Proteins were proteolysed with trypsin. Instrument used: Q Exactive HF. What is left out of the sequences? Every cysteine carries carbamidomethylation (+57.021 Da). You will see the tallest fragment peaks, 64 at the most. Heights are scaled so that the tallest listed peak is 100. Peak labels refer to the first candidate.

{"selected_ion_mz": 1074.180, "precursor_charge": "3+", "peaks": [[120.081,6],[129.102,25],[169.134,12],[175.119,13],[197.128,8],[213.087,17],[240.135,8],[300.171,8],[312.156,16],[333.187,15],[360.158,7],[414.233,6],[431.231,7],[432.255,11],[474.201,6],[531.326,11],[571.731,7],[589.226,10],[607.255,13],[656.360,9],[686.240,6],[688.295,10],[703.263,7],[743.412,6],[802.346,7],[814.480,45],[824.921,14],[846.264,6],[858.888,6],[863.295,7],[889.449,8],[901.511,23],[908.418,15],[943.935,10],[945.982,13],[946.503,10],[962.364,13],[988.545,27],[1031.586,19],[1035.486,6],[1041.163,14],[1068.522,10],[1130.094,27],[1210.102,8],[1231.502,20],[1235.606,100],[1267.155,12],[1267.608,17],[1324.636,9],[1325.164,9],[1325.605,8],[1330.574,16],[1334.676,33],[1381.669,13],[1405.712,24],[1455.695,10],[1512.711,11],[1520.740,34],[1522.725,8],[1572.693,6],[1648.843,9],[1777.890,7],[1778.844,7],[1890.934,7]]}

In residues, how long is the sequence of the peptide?
30 residues.

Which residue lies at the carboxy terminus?
That is arginine (R).

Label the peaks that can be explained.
{"175.119": "y1 +R", "333.187": "y3 +SA", "432.255": "y4 +V", "531.326": "y5 +V", "814.480": "y8 +PSV", "901.511": "y9 +S", "988.545": "y10 +S", "1235.606": "y12 +CS", "1334.676": "y13 +V", "1405.712": "y14 +A", "1520.740": "y15 +D", "1648.843": "y16 +K", "824.921": "y16(2+)", "1777.890": "y17 +E", "889.449": "y17(2+)", "945.982": "y18(2+) +L", "1130.094": "y22(2+)", "1210.102": "y23(2+) +C", "1324.636": "y25(2+) +DN", "1381.669": "y26(2+) +N", "1512.711": "y28(2+) +DF", "1041.163": "y29(3+) +P", "197.128": "b2 +VP", "312.156": "b3 +D", "688.295": "b6 +FND", "802.346": "b7 +N", "962.364": "b8 +C", "1231.502": "b11 +PTA", "1330.574": "b12 +V", "1572.693": "b14 +LE", "908.418": "b16(2+) +KD", "943.935": "b17(2+) +A", "169.134": "a2", "213.087": "int(PD)", "360.158": "int(PDF)", "414.233": "int(KDAV)", "474.201": "int(PDFN)", "589.226": "int(PDFND)", "120.081": "imm. F"}

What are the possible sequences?
VPDFNDNCPTAVLEKDAVCSSSPSVVVSAR
Assignment confidence: 0.98